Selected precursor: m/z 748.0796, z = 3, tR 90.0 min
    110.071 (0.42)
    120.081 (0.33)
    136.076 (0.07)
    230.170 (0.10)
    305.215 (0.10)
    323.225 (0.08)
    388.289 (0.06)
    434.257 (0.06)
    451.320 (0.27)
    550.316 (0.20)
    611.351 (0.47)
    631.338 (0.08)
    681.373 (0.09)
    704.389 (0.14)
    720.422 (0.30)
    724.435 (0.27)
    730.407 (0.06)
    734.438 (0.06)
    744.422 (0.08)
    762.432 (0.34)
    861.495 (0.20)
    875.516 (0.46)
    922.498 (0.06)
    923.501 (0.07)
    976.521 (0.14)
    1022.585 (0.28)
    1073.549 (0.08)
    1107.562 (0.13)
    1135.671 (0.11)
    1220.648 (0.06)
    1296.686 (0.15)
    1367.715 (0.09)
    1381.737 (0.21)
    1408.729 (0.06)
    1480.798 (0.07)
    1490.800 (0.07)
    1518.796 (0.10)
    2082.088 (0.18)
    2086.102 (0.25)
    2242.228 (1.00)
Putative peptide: [TMTpro]-EQSILFLMDHLC[Carbamidomethyl]K[TMTpro] [0.99]
Chemical formula: C88[13C]14H166N20[15N]4O27S2; Error: +1.0 ppm; Explained intensity: 73%; Backbone bonds with an ion: 10 of 12; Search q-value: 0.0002
Peak assignments:
    110.071 (0.42) = Imm-H
    120.081 (0.33) = Imm-F
    136.076 (0.07) = unassigned
    230.170 (0.10) = unassigned
    305.215 (0.10) = cleaved tag
    323.225 (0.08) = unassigned
    388.289 (0.06) = unassigned
    434.257 (0.06) = b1
    451.320 (0.27) = y1
    550.316 (0.20) = unassigned
    611.351 (0.47) = y2
    631.338 (0.08) = b3-18
    681.373 (0.09) = unassigned
    704.389 (0.14) = unassigned
    720.422 (0.30) = unassigned
    724.435 (0.27) = y3
    730.407 (0.06) = unassigned
    734.438 (0.06) = a4
    744.422 (0.08) = b4-18
    762.432 (0.34) = b4
    861.495 (0.20) = y4
    875.516 (0.46) = b5
    922.498 (0.06) = unassigned
    923.501 (0.07) = unassigned
    976.521 (0.14) = y5
    1022.585 (0.28) = b6
    1073.549 (0.08) = unassigned
    1107.562 (0.13) = y6
    1135.671 (0.11) = b7
    1220.648 (0.06) = y7
    1296.686 (0.15) = unassigned
    1367.715 (0.09) = y8
    1381.737 (0.21) = b9
    1408.729 (0.06) = unassigned
    1480.798 (0.07) = y9
    1490.800 (0.07) = a10
    1518.796 (0.10) = b10
    2082.088 (0.18) = unassigned
    2086.102 (0.25) = unassigned
    2242.228 (1.00) = parent

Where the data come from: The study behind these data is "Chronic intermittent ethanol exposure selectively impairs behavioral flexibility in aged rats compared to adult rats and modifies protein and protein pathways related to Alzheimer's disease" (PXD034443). Sample from Rattus norvegicus. Experimental condition: material: hippocampus; time: young adult (8 weeks old at start); tmt mix: ethanol gavage and water gavage rats; fraction: 13. Proteins were proteolysed with trypsin. The experiment used Q Exactive HF as its mass spectrometer.